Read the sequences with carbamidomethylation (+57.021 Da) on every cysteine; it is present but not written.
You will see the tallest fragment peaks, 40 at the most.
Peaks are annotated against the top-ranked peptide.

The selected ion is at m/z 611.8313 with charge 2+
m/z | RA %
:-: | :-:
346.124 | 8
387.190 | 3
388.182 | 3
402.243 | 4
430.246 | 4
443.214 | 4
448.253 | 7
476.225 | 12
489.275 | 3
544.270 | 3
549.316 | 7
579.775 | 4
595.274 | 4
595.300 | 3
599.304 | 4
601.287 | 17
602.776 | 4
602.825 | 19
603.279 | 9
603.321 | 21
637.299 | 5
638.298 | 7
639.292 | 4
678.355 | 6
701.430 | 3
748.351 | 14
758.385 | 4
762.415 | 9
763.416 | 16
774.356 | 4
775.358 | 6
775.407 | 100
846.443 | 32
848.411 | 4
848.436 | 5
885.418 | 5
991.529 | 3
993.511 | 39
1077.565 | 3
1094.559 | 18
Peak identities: y3 +LNR = 402.243; y4 +F = 549.316; y5 +E = 678.355; y6 +P = 775.407; y7 +A = 846.443; y8 +F = 993.511; y9 +T = 1094.559; b4 = 448.253; y6-NH3 = 758.385; b4-H2O = 430.246; p-H2O^2 = 602.825; p-NH3^2 = 603.321
Potential peptides: {"KTFAPEFLNR": "99%"}
Calculated monoisotopic mass: 1221.6506 Da
Precursor mass error: -2.1 ppm
Share of listed intensity explained: 60%
Precursor neutral mass: 1221.648 Da

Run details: Sample from Flavobacterium sp. F52. Conditions of this sample: strain: DSM2064 (UW101); material: whole cells; medium: minimal A medium with xyloglucan. Digestion protease: trypsin. Data were collected on Orbitrap Fusion.